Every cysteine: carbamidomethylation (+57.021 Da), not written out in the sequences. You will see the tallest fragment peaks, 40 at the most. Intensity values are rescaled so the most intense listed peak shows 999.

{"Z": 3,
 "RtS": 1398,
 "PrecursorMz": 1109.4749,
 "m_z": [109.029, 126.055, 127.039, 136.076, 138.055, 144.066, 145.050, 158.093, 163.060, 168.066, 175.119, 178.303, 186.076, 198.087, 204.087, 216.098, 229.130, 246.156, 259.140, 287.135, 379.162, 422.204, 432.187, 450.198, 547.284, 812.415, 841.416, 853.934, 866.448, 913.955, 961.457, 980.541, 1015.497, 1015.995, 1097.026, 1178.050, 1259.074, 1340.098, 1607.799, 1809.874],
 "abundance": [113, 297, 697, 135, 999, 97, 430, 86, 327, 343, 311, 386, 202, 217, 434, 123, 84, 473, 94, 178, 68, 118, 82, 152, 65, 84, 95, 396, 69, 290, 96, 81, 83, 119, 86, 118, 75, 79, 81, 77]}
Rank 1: ASGAYIFRPN[Glycan:HexNAc2Hex8]ATEAR
Estimated probability: 0.90
Mods: an N-glycan of composition HexNAc2Hex8 on N10
Molecular formula: C135H216N24O72
Precursor mass error: +1.5 ppm
Intensity explained: 59%
Organism: Scylla paramamosain
Explained peaks:
| m/z | ion |
|---|---|
| 136.08 | Y immonium |
| 138.06 | ox HexNAc fragment |
| 144.07 | ox HexNAc fragment |
| 158.09 | y1-17 |
| 168.07 | ox HexNAc-2H2O |
| 175.12 | y1 |
| 186.08 | ox HexNAc-H2O |
| 198.09 | b3-18 |
| 204.09 | ox HexNAc |
| 216.10 | b3 |
| 229.13 | y2-17 |
| 246.16 | y2 |
| 259.14 | a4 |
| 287.14 | b4 |
| 379.16 | internal SGAY |
| 422.20 | a5 |
| 432.19 | b5-18 |
| 450.20 | b5 |
| 547.28 | y5 |
| 812.42 | Y0^2 |
| 866.45 | b8 |
| 913.96 | Y1^2 |
| 1015.50 | Y2^2 |
| 1016.00 | Y2^2 M+1 |

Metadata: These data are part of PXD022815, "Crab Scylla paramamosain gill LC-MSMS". Source organism: Scylla paramamosain. The protein sample was treated with trypsin for digestion. Tandem mass spectra were obtained on Orbitrap Fusion Lumos by means of HCD fragmentation.